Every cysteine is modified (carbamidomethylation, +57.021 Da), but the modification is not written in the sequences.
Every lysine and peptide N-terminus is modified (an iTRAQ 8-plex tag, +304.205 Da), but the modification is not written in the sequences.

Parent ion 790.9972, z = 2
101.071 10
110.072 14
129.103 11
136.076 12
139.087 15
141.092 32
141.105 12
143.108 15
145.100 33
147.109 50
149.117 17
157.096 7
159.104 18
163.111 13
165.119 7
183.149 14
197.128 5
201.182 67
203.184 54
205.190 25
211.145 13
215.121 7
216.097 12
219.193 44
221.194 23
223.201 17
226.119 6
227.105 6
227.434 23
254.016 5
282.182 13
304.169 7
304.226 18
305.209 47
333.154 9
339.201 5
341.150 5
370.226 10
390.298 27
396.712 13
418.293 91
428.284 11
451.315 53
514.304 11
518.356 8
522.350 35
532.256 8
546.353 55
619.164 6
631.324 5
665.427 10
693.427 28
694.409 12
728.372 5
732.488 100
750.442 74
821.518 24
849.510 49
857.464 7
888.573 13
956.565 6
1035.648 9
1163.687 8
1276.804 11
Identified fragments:
y1: 451.315
y2: 522.350
y4: 732.488
y6: 888.573
y7: 1035.648
y8: 1163.687
b1: 418.293
b2: 546.353
b3: 693.427
b4: 750.442
b5: 849.510
a1: 390.298
a2: 518.356
a3: 665.427
a5: 821.518
GV-CO internal: 129.103
GV internal: 157.096
PL-CO internal: 183.149
VP internal: 197.128
PL internal: 211.145
PLA internal: 282.182
QFG internal: 333.154
imm Q: 101.071
cleaved tag: 305.209
Match: IQFGVPLAK 99%
Elemental formula: C61[13C]14H125N17[15N]2O17; Mass error: -7.1 ppm; Cleavages seen: 7 of 8; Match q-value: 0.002; Precursor neutral mass: 1579.980 Da

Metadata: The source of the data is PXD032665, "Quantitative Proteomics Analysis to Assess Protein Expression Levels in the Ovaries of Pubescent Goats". Derived from Capra hircus. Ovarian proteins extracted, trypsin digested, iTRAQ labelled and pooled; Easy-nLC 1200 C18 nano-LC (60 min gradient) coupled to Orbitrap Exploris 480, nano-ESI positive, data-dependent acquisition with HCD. Proteolytic enzyme: trypsin.